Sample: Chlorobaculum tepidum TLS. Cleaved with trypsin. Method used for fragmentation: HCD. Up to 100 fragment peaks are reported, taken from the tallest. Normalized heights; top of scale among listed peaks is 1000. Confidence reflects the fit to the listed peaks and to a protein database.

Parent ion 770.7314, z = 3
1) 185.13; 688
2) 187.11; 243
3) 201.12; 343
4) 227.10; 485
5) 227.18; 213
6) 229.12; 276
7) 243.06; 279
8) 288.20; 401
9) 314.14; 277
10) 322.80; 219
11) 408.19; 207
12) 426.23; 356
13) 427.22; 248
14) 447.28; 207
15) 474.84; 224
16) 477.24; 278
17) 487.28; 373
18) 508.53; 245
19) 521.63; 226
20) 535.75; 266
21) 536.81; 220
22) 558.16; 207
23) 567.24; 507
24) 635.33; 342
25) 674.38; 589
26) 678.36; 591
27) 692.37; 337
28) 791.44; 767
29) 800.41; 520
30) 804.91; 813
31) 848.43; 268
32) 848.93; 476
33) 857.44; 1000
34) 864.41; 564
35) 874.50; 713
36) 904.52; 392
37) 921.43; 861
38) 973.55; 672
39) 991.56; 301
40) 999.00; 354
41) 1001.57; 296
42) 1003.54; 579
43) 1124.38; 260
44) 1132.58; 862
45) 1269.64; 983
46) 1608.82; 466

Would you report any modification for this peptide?
No, none to report.

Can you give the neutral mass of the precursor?
The m/z less the proton mass (1.00728), all multiplied by 3, is 2309.172 Da.

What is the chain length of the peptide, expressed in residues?
The peptide has 21 residues.

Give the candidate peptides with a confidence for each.
ALEGMLSPELHEESLGSLEIR
P(correct): 0.90

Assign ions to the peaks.
- 185.13: b2
- 288.20: y2
- 314.14: int. SPE
- 427.22: int. LSPE
- 477.24: int. PELH
- 635.33: y11 2+
- 674.38: y6
- 804.91: y14 2+
- 848.43: y15 2+
- 848.93: y15 2+ M+1
- 874.50: y8
- 999.00: y18 2+
- 1003.54: y9
- 1132.58: y10
- 1269.64: y11
- 1608.82: y14

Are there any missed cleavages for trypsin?
Missed sites: 0.